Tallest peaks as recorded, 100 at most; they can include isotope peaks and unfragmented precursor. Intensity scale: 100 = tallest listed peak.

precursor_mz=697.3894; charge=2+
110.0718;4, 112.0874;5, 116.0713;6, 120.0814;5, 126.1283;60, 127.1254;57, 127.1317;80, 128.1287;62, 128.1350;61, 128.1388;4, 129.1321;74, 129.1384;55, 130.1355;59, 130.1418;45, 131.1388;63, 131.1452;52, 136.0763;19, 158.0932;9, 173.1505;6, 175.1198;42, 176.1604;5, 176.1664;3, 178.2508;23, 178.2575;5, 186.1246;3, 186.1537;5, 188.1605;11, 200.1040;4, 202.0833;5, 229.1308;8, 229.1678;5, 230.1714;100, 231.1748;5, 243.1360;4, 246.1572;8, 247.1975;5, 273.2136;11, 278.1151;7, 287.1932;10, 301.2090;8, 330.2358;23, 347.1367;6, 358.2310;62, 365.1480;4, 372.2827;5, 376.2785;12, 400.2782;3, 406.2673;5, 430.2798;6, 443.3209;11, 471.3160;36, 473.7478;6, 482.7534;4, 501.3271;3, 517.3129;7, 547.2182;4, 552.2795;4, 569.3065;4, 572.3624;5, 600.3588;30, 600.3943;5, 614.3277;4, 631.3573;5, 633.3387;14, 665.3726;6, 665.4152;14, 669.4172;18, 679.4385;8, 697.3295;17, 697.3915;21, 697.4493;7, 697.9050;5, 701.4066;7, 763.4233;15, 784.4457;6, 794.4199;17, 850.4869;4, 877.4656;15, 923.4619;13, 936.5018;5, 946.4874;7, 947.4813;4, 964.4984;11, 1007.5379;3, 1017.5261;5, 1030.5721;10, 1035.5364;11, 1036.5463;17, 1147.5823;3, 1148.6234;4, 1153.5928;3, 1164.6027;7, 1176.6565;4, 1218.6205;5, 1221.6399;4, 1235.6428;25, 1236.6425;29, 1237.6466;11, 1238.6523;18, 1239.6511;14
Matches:
#1 [+229.1629]-QIEYNSAIAR [high]
Modifications: a TMT 6/10/11-plex tag on the N-terminus
Error: +5.6 ppm
Intensity explained: 75%
Cleavages seen: 9 of 9
Protein: UPF0597 protein DSY1109 (DSY1109, Q24YJ4)
Organism: Desulfitobacterium hafniense
Fragment ions:
m/z 112.09: imm(R-NH3)
m/z 126.13: reporter ion
m/z 127.13: reporter ion
m/z 127.13: reporter ion
m/z 128.13: reporter ion
m/z 128.14: reporter ion
m/z 128.14: reporter ion
m/z 129.13: reporter ion
m/z 129.14: reporter ion
m/z 130.14: reporter ion
m/z 130.14: reporter ion
m/z 131.14: reporter ion
m/z 131.15: reporter ion
m/z 136.08: imm(Y)
m/z 158.09: y1-NH3
m/z 175.12: y1
m/z 202.08: NS internal
m/z 229.13: y2-NH3
m/z 230.17: intact tag
m/z 231.17: intact tag M+1
m/z 243.14: IE internal
m/z 246.16: y2
m/z 278.12: YN internal
m/z 330.24: a1
m/z 347.14: YNS-H2O internal
m/z 358.23: b1
m/z 365.15: YNS internal
m/z 430.28: y4
m/z 443.32: a2
m/z 471.32: b2
m/z 517.31: y5
m/z 572.36: a3
m/z 600.36: b3
m/z 614.33: y6-NH3
m/z 631.36: y6
m/z 697.39: precursor(2+)
m/z 763.42: b4
m/z 794.42: y7
m/z 877.47: b5
m/z 923.46: y8
m/z 936.50: a6
m/z 946.49: b6-H2O
m/z 964.50: b6
m/z 1007.54: a7
m/z 1017.53: b7-H2O
m/z 1035.54: b7
m/z 1036.55: y9
m/z 1148.62: b8

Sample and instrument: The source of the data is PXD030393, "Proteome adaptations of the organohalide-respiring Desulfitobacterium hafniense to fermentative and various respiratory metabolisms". Taxonomy: Desulfitobacterium hafniense DCB-2. Sample conditions: strain: DCB-2; material: cells; extract: OFF-Gel peptide fraction; fraction: 07. Proteolytic enzyme: trypsin. Data were collected with HCD fragmentation on Orbitrap Fusion Lumos.